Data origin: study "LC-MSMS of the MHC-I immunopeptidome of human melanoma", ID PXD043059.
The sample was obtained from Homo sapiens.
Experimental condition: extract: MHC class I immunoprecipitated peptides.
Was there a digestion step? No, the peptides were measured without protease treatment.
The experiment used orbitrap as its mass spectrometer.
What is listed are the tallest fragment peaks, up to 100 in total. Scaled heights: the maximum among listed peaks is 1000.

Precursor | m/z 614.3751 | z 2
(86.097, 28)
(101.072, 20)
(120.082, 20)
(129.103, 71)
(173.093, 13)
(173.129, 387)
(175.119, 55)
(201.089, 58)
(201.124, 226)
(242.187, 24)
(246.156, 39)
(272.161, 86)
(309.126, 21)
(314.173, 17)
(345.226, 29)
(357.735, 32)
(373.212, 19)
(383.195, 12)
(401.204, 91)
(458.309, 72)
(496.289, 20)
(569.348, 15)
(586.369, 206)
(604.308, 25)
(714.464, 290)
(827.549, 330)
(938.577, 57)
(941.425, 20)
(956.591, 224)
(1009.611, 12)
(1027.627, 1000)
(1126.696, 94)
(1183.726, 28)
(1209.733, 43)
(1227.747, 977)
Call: TVAELKQLVAR
Est. probability: 99%
Close rivals: none close
PTMs: none
Chemical formula: C54H98N16O16
Error: +0.8 ppm
Share of listed intensity explained: 94%
Bond coverage: 10 of 10
Protein: Splicing factor 3B subunit 2 (SF3B2, Q13435)
Position in protein: 461-471
Species: Homo sapiens
Order not shown by the fragments: none
Explained peaks: L/I immonium at 86.10, Q immonium at 101.07, int(AE-CO) at 173.09, a2 at 173.13, y1 at 175.12, int(AE) at 201.09, b2 at 201.12, int(LK) at 242.19, y2 at 246.16, b3 at 272.16, int(AEL) at 314.17, y3 at 345.23, y6 2+ at 357.74, a4 at 373.21, b4-H2O at 383.20, b4 at 401.20, y4 at 458.31, y5 at 586.37, y6 at 714.46, y7 at 827.55, y8-H2O at 938.58, y8 at 956.59, y9-H2O at 1009.61, y9 at 1027.63, y10 at 1126.70, p at 1227.75